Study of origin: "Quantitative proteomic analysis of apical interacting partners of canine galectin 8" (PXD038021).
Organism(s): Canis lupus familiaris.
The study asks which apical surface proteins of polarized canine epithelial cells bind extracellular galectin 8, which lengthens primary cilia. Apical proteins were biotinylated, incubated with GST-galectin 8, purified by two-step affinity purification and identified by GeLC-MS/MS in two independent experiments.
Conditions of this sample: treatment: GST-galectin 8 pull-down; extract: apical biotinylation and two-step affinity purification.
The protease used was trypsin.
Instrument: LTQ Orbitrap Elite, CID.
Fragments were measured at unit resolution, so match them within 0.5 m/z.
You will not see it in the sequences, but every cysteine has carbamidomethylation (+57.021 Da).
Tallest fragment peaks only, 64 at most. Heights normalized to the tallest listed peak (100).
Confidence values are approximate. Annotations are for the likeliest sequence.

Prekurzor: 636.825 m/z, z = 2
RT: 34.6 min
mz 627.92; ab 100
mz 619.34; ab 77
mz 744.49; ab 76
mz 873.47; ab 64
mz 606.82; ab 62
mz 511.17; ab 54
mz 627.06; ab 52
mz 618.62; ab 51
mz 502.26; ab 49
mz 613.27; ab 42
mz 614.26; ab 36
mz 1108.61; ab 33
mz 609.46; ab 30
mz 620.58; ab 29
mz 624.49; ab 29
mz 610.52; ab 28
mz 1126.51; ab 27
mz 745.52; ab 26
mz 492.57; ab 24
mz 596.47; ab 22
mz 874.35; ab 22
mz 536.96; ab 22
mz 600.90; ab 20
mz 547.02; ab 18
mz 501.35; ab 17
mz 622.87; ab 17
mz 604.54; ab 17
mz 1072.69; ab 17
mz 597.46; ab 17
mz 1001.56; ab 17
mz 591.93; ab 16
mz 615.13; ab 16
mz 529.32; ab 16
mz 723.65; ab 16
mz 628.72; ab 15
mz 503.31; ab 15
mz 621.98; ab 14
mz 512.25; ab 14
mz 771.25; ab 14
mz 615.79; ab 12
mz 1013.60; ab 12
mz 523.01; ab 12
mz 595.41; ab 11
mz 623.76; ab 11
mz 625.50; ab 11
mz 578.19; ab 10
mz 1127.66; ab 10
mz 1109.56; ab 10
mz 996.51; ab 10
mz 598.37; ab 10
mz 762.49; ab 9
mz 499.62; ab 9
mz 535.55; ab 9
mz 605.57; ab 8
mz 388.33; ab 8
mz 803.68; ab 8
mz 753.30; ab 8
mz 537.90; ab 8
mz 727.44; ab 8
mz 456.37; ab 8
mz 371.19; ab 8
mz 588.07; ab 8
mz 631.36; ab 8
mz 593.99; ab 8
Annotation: 388.33 y3+ +QIK, 502.26 y4+ +N, 631.36 y5+ +E, 744.49 y6+ +L, 873.47 y7+ +E, 1001.56 y8+ +Q, 1072.69 y9+ +A, 536.96 y9++, 529.32 b5+, 771.25 b7+ +LE, 1013.60 b9+ +NQ, 1126.51 b10+ +I, 371.19 y3-NH3+, 511.17 b5-H2O+, 753.30 b7-H2O+, 996.51 b9-NH3+, 1108.61 b10-H2O+, 627.92 p-H2O++, 503.31 y4+ iso1, 512.25 b5-H2O+ iso1, 745.52 y6+ iso1, 874.35 y7+ iso1, 1109.56 b10-H2O+ iso1, 1127.66 b10+ iso1
Sequences that fit:
1. EAAQELENQIK, probability 0.99
Modifications: none
Elemental formula: C53H89N15O21
Intensity explained: 44%
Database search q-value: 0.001
Neutral mass: 1271.635 Da
Residues the ladder does not order: E1-A2